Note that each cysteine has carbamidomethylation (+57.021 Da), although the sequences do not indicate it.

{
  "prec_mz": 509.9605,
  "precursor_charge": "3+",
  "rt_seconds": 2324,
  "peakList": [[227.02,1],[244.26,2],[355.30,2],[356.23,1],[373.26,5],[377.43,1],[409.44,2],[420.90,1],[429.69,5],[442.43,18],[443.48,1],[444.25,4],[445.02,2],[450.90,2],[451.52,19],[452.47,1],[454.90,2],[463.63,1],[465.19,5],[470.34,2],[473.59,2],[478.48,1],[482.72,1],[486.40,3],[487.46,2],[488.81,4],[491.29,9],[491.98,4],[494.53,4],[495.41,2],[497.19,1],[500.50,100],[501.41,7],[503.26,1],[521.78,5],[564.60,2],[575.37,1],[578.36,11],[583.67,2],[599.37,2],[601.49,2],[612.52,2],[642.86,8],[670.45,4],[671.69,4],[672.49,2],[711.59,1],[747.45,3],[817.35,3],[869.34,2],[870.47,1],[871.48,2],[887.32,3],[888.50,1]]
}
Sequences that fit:
#1 RAEILQM(+15.99)ALLEPK, probability 99%
Modified residues: oxidation on M7
Calculated mass: 1526.8490 Da
Precursor error: +6.9 ppm
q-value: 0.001
Taxon: Rhizobium johnstonii
Neutral mass: 1526.860 Da
Peak identities: y2+ at 244.26, y3+ at 373.26, y4+ at 486.40, y5+ at 599.37, y6+ at 670.45, y7+ at 817.35, b4+ at 470.34, b7++ at 429.69, b10++ at 578.36, b11++ at 642.86, a4+ at 442.43

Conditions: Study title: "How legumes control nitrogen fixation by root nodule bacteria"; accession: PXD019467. The sample material stems from Rhizobium johnstonii 3841. Bacteroids (Percoll-purified from pea nodules) mixed 1:1 by protein with 15N-labelled AMS-succinate cultures; methanol-chloroform precipitation, SDS-PAGE, 12-15 gel slices, in-gel trypsin digestion; nanoAcquity C18 nanoLC, LTQ-Orbitrap, top-5 CID data-dependent. Conditions of this sample: strain: 3841; material: bacterial cells (nodule bacteroids mixed with free-living cells); mix: unlabelled pea nodule bacteroids vs 15N-labelled free-living cells (AMS with succinate). The digesting enzyme was trypsin. Spectra were acquired by CID fragmentation; the instrument was LTQ Orbitrap. The fragment scans are low resolution (about ±0.5 m/z).